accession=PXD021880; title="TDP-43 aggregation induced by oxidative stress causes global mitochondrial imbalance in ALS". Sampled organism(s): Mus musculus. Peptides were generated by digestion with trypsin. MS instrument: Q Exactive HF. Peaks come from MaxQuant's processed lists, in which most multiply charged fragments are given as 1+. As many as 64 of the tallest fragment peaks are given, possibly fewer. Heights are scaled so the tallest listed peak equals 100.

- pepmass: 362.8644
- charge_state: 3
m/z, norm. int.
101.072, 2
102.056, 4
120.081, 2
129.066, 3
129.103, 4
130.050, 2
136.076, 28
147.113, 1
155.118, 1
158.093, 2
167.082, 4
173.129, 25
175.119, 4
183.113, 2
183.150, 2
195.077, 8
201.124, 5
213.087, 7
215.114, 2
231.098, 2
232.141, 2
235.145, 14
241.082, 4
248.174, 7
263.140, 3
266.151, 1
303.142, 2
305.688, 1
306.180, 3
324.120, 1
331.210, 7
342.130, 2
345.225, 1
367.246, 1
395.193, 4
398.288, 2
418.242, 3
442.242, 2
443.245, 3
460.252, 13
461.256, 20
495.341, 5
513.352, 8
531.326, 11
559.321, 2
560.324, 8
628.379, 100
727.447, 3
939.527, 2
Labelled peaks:
y3 +RKD	418.24
y4 +L	531.33
y5 +P	628.38
y6 +V	727.45
y5-18^2	305.69
y5-17^2	306.18
y8-18	939.53
b2-18	241.08
b3-18	342.13
a1	102.06
a2	231.10
internal-PLR	367.25
internal-LRK	398.29
internal-PLRK	495.34
Leading candidate: EETVPLRKD - 0.99
PTMs: none | Elemental formula: C46H79N13O17 | Theoretical neutral mass: 1085.5717 Da | Precursor mass error: -0.3 ppm | Explained intensity: 42% | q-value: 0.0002 | Protein: Proteasome subunit beta type-1 (Psmb1, O09061) | Protein positions: 232-240 | Observed mass: 1085.571 Da | Stretches of unproven order: E1-T3, R7-D9